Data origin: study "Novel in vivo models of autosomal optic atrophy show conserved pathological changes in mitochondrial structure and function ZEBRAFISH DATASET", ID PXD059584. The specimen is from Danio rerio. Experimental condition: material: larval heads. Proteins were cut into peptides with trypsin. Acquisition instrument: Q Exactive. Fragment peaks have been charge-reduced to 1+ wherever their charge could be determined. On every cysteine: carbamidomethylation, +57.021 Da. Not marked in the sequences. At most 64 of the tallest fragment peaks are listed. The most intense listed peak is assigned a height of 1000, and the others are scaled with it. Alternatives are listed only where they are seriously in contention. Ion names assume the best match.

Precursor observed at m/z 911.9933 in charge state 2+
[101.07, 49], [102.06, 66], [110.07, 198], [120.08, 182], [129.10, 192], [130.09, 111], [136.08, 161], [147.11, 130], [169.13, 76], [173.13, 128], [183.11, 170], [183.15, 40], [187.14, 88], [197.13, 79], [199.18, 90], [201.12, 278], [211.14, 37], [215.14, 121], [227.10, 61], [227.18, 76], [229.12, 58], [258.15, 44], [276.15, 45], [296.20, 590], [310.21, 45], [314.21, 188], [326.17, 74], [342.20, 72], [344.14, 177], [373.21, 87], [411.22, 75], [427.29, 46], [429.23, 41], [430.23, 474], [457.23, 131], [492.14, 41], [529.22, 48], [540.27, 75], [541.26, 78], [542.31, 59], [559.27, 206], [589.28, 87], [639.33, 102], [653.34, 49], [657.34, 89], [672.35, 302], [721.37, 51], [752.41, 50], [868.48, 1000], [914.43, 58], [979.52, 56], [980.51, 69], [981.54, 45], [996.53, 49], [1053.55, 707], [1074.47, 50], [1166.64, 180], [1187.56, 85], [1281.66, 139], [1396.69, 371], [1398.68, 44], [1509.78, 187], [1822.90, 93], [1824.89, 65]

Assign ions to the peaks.
y1 = 147.11 | y2 = 276.15 | y3 = 373.21 | y4 = 430.23 | y5 = 559.27 | y6 = 672.35 | y8 = 868.48 | y9 = 996.53 | y10 = 1053.55 | y11 = 1166.64 | y12 = 1281.66 | y13 = 1396.69 | y14 = 1509.78 | b2 = 201.12 | b3 = 314.21 | b4 = 427.29 | b5 = 542.31 | b6 = 657.34 | y1-H2O = 129.10 | y1-NH3 = 130.09 | y2-H2O = 258.15 | y5-H2O = 541.26 | b2-H2O = 183.11 | b3-H2O = 296.20 | b6-H2O = 639.33 | a2 = 173.13 | internal PV-CO = 169.13 | internal TI-CO = 187.14 | internal PV = 197.13 | internal IL-CO = 199.18 | internal TI = 215.14 | internal PE = 227.10 | internal IL = 227.18 | internal LD = 229.12 | internal PVL = 310.21 | internal ILD = 342.20 | internal LDD = 344.14 | internal ILDD = 457.23 | immonium Q = 101.07 | immonium E = 102.06

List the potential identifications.
VTILDDLGQPVLEGPEK
How sure: almost certain, 99%

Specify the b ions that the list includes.
b2, b3, b4, b5 and b6.

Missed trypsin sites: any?
No site was missed.

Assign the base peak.
You are looking at y8 at m/z 868.48, which corresponds to the last 8 residues (PVLEGPEK), charge 1+.